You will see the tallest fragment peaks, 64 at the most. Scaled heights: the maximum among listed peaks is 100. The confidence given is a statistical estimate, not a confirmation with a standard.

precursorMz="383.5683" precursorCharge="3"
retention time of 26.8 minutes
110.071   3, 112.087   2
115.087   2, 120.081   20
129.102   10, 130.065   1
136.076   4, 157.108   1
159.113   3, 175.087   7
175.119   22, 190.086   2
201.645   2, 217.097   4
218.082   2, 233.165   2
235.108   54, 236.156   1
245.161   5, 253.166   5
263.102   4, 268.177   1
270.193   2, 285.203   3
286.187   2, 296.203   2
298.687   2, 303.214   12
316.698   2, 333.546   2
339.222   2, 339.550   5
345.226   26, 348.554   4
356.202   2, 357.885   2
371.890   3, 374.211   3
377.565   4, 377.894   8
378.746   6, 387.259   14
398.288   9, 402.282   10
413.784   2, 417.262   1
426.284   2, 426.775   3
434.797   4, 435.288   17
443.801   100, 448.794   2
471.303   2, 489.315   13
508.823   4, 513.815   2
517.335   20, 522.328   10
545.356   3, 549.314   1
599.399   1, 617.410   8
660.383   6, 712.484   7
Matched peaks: 112.087 is imm. R-NH3 | 120.081 is imm. F | 129.102 is y1-H2O | 201.645 is y3^2 | 236.156 is y4-H2O^2 | 245.161 is y4^2 | 285.203 is y2-H2O | 286.187 is y2-NH3 | 303.214 is y2 | 345.226 is y8^3 | 374.211 is b6^2 | 377.565 is precursor-H2O^3 | 377.894 is precursor-NH3^3 | 378.746 is y6-NH3^2 | 387.259 is y6^2 | 402.282 is y3 | 417.262 is internal-IFR | 471.303 is y4-H2O | 489.315 is y4 | 508.823 is y8-NH3^2 | 517.335 is y8^2 | 545.356 is internal-IFRK | 599.399 is y5-H2O | 617.410 is y5 | 660.383 is b5
Match: DIFRKSVRK (prob. 70%) or DFIRKSVRK (prob. 30%)
Measured neutral mass: 1147.683 Da

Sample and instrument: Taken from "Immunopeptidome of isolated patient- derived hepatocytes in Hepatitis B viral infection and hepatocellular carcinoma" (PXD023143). This sample is of Homo sapiens origin. Recorded for this sample: extract: HLA-I bound peptides (immunoprecipitation). The peptides were measured without protease digestion. Mass spectrometer Orbitrap Fusion Lumos, fragmentation HCD.